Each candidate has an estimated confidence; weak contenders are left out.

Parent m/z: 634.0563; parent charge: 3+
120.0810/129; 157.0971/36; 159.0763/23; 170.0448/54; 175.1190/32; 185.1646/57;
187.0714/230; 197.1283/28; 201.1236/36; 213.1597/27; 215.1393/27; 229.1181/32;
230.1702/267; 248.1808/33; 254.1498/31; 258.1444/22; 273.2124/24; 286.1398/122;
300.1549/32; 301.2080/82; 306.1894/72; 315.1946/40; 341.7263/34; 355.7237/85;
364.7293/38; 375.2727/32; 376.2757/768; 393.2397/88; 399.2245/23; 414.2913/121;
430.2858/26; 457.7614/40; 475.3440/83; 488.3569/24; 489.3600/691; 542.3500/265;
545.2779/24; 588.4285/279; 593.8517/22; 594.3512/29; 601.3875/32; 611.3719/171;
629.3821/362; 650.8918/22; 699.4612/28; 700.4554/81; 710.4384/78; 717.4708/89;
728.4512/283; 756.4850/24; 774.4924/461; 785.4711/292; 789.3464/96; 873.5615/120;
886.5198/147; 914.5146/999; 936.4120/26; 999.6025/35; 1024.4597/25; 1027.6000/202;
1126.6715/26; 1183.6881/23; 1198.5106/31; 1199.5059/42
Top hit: [TMT6plex]-ALQSVGQ[Deamidated]IVGEVLK[TMT6plex]
Estimated probability: 99%
Theoretical neutral mass: 1899.1447 Da; Bond coverage: 13 of 13; Protein: 26S proteasome regulatory subunit 10B (PSMC6, P62333); Protein positions: 49-62; Species: Homo sapiens; Precursor neutral mass: 1899.147 Da
Peak assignments:
b7	914.5146
y1	376.2757
y2	489.3600
y5	774.4924
b4	629.3821
b6	785.4711
b5	728.4512
y3	588.4285
intact tag	230.1702
b3	542.3500
internal GQ[Deamidated]	187.0714
b8	1027.6000
b4-H2O	611.3719
a7	886.5198
internal VGQ[Deamidated]	286.1398
b2	414.2913
y6	873.5615
y4	717.4708
b1	301.2080
a5	700.4554
b5-H2O	710.4384
internal IV-CO	185.1646
internal EV-CO	201.1236
internal VG	157.0971
a8	999.6025
internal EV	229.1181
a4	601.3875
internal GQ[Deamidated]I	300.1549
y4-H2O	699.4612
internal IV	213.1597
b9	1126.6715
y5-H2O	756.4850
a1	273.2124
internal VGQ[Deamidated]I	399.2245
b10	1183.6881
internal GQ[Deamidated]-CO	159.0763

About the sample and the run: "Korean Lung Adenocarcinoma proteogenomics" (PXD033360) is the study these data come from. Sample origin: Homo sapiens. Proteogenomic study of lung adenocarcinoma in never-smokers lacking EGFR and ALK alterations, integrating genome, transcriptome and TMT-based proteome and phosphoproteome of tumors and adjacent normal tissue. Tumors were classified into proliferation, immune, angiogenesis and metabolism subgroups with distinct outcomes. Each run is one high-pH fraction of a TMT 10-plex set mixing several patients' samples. Conditions of this sample: material: lung tissue; clinical group: never-smoker lung adenocarcinoma without EGFR or ALK alteration; extract: tryptic peptides, high-pH reversed-phase fraction, global proteome; fraction: 8. Proteins were cut into peptides with trypsin. Mass spectrometer Q Exactive, fragmentation HCD.